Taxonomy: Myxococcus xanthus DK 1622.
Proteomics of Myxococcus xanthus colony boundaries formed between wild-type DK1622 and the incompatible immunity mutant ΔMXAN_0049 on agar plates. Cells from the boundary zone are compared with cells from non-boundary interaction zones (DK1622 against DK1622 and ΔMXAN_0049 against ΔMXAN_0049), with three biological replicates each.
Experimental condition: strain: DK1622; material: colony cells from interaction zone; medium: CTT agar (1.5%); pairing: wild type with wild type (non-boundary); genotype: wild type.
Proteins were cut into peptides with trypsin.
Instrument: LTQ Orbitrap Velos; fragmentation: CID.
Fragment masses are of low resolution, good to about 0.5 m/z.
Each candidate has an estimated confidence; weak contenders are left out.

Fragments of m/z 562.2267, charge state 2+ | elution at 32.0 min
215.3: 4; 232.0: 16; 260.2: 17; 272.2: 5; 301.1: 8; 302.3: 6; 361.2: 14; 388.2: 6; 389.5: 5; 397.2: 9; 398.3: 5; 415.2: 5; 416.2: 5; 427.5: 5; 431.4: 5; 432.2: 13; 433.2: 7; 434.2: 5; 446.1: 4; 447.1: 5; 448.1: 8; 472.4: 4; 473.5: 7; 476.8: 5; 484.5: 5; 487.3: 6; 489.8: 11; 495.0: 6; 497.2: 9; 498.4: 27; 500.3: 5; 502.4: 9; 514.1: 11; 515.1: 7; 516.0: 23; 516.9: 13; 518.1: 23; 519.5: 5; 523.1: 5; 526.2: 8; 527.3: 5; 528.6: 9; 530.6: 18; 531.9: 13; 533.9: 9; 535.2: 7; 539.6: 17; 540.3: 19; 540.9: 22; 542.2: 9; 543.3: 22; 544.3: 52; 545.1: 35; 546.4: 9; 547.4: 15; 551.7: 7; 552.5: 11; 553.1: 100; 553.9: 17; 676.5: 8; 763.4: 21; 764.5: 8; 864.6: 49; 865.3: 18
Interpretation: C[+57.0215]VTSEDC[+57.0215]PR
How sure: near certain
Alternatives: -
Modified residues: carbamidomethylation on C1 and carbamidomethylation on C7; Elemental formula: C42H70N14O18S2; Calculated mass: 1122.4434 Da; Matched intensity: 30%; Taxon: Myxococcus xanthus
Marked peaks:
215.3: 4 <unknown>; 232.0: 16 <unknown>; 260.2: 17 <b2>; 272.2: 5 <y2>; 301.1: 8 <unknown>; 302.3: 6 <unknown>; 361.2: 14 <b3>; 388.2: 6 <unknown>; 389.5: 5 <unknown>; 397.2: 9 <unknown>; 398.3: 5 <unknown>; 415.2: 5 <y3-NH3>; 416.2: 5 <unknown>; 427.5: 5 <unknown>; 431.4: 5 <unknown>; 432.2: 13 <y3>; 433.2: 7 <unknown>; 434.2: 5 <unknown>; 446.1: 4 <unknown>; 447.1: 5 <unknown>; 448.1: 8 <b4>; 472.4: 4 <unknown>; 473.5: 7 <unknown>; 476.8: 5 <unknown>; 484.5: 5 <unknown>; 487.3: 6 <unknown>; 489.8: 11 <unknown>; 495.0: 6 <unknown>; 497.2: 9 <unknown>; 498.4: 27 <unknown>; 500.3: 5 <unknown>; 502.4: 9 <unknown>; 514.1: 11 <unknown>; 515.1: 7 <unknown>; 516.0: 23 <unknown>; 516.9: 13 <unknown>; 518.1: 23 <unknown>; 519.5: 5 <unknown>; 523.1: 5 <unknown>; 526.2: 8 <unknown>; 527.3: 5 <unknown>; 528.6: 9 <unknown>; 530.6: 18 <unknown>; 531.9: 13 <unknown>; 533.9: 9 <unknown>; 535.2: 7 <unknown>; 539.6: 17 <unknown>; 540.3: 19 <unknown>; 540.9: 22 <unknown>; 542.2: 9 <unknown>; 543.3: 22 <unknown>; 544.3: 52 <unknown>; 545.1: 35 <unknown>; 546.4: 9 <unknown>; 547.4: 15 <y4>; 551.7: 7 <unknown>; 552.5: 11 <unknown>; 553.1: 100 <precursor-H2O²⁺>; 553.9: 17 <unknown>; 676.5: 8 <unknown>; 763.4: 21 <y6>; 764.5: 8 <y6 13C>; 864.6: 49 <y7>; 865.3: 18 <unknown>